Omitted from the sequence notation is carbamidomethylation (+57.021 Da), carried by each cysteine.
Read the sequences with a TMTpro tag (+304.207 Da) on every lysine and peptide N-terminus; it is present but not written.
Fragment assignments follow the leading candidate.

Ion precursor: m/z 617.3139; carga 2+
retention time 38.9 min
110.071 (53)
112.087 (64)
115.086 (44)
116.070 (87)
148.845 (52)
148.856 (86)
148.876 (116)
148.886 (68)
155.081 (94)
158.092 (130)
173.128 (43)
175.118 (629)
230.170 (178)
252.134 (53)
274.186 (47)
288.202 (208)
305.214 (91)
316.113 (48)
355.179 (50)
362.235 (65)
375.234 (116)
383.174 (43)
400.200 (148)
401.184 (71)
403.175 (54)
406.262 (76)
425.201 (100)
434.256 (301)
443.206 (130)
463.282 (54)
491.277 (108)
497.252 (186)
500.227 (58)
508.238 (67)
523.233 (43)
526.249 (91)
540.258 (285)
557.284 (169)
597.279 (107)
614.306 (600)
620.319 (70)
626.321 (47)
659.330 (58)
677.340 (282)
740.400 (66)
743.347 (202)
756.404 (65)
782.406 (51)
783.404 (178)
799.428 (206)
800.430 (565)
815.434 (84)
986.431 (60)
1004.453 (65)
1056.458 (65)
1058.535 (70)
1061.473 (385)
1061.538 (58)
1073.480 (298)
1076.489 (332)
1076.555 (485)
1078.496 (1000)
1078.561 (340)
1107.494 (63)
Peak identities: 175.118 y(1) +R, 557.284 y(5), 614.306 y(6) +G, 743.347 y(7) +E, 362.235 b(1) +G, 491.277 b(2) +E, 620.319 b(3) +E, 677.340 b(4) +G, 158.092 y(1)-NH3, 443.206 y(4)-NH3, 540.258 y(5)-NH3, 597.279 y(6)-NH3, 659.330 b(4)-H2O, 463.282 a(2), 252.134 int(GPP), 316.113 int(EEG), 383.174 int(PPGM), 112.087 R-NH3 immonium, 305.214 tag ion
Call: GEEGPPGMR (confidence 0.99)
Modifications: only the fixed ones
Explained intensity: 32%
Bonds covered: 5 of 8
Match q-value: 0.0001
Order not shown by the fragments: P5-M8

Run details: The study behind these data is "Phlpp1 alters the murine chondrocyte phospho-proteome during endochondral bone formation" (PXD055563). The biological material was derived from Mus musculus. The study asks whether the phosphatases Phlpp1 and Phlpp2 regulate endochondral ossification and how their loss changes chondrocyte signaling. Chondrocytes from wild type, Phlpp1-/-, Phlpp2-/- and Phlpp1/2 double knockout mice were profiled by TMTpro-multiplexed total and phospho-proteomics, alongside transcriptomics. Sample conditions: material: chondrocytes; extract: total protein (unenriched); fraction: 11. Proteins were subjected to digestion with trypsin. The spectra were recorded on Orbitrap Fusion Lumos.